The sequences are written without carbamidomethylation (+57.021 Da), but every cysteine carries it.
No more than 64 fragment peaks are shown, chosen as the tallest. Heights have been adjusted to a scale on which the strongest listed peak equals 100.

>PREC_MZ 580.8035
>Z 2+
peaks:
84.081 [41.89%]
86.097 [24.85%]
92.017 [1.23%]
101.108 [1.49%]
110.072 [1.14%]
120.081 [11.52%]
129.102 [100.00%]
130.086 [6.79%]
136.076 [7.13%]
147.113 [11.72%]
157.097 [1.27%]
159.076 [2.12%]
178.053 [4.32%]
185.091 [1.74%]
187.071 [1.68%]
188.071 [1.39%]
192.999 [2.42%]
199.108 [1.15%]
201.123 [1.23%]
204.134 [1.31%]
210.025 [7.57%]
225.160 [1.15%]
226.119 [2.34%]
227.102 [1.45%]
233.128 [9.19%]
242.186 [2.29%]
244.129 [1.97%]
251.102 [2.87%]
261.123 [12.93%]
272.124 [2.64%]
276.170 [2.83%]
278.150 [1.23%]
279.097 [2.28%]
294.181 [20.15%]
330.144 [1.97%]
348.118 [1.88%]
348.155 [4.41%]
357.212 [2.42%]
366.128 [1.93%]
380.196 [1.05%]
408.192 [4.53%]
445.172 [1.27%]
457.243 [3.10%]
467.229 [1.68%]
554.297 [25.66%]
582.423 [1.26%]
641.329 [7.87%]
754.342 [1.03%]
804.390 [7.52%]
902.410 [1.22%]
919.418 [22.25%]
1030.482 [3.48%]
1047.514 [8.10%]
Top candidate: IKDYSPYFK
ID confidence: 99%
Theoretical neutral mass: 1159.5914 Da | Share of listed intensity explained: 90% | Cleavage: one end was not made by the enzyme
Assignments: 129.102 y(1)-H2O; 84.081 immonium K-NH3; 554.297 y(4); 86.097 immonium L/I; 919.418 y(7); 294.181 y(2); 261.123 int PY; 147.113 y(1); 120.081 immonium F; 233.128 int PY-CO; 1047.514 y(8); 641.329 y(5); 804.390 y(6); 136.076 immonium Y; 130.086 y(1)-NH3; 408.192 int PYF; 348.155 int YSP; 1030.482 y(8)-NH3; 457.243 y(3); 251.102 int YS; 276.170 y(2)-H2O; 357.212 b(3); 242.186 b(2); 279.097 int DY; 244.129 int KD; 330.144 int YSP-H2O; 366.128 int DYS; 348.118 int DYS-H2O; 185.091 int SP; 101.108 immonium K; 157.097 int SP-CO; 225.160 b(2)-NH3

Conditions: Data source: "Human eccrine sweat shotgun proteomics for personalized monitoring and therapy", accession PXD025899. The specimen is from Homo sapiens. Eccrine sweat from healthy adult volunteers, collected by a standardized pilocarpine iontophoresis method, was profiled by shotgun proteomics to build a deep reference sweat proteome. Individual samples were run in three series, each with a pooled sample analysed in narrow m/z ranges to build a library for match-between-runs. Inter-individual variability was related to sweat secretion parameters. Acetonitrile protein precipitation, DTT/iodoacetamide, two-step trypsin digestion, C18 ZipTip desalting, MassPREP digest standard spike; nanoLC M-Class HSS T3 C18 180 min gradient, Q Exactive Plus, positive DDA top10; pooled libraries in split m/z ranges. The sample: material: eccrine sweat; clinical group: healthy. The protease here was trypsin. The peptides were measured on Q Exactive Plus. Peaks come from MaxQuant's processed lists, in which most multiply charged fragments are given as 1+.